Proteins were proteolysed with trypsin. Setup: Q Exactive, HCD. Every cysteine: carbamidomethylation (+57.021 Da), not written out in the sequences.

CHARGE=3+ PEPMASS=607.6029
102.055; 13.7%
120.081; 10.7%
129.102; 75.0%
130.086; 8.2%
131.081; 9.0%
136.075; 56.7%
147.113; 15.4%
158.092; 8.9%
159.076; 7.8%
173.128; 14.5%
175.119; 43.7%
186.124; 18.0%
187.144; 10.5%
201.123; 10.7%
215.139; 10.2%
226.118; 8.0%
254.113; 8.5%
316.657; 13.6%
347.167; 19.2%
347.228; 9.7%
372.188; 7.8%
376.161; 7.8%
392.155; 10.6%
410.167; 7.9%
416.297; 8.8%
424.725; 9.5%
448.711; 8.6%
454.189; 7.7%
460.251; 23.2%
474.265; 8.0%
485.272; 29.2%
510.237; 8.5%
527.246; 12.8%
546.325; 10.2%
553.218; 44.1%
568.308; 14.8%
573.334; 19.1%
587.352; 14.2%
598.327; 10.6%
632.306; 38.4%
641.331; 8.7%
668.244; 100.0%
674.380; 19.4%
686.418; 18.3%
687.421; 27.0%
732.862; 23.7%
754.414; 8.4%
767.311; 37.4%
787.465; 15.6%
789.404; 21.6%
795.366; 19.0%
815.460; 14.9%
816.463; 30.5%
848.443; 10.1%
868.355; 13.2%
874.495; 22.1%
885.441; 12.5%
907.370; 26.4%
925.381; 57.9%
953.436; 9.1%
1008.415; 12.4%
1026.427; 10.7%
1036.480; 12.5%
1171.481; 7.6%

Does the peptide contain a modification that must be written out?
Yes - oxidation on M6 and dioxidation on W14.

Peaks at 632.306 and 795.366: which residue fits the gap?
Observed difference: 163.060. Matching residue: tyrosine (Y). Residue mass: 163.063.

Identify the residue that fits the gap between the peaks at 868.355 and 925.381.
The spacing comes out at 57.026. That corresponds to glycine (G), residue mass 57.021.

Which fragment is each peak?
175.12 y1 | 553.22 y3 | 668.24 y4 | 767.31 y5 | 868.36 y6 | 925.38 y7 | 1026.43 y8 | 186.12 b2 | 372.19 b4 | 485.27 b5 | 632.31 b6 | 316.66 b6++ | 795.37 b7 | 448.71 b8++ | 953.44 b9 | 158.09 y1-NH3 | 376.16 y2-NH3 | 907.37 y7-H2O | 454.19 y7-H2O++ | 1008.42 y8-H2O | 1171.48 y9-H2O | 120.08 b3-H2O++ | 568.31 b6-CH4SO | 1036.48 b10-H2O | 131.08 int(TG-CO) | 159.08 int(TG) | 173.13 int(TV-CO) | 201.12 int(TV) | 136.08 imm. Y

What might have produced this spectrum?
#1 KGADIM[Oxidation]YTGTVDCW[Dioxidation]R, 90%

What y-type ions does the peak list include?
y1, y3, y4, y5, y6, y7 and y8.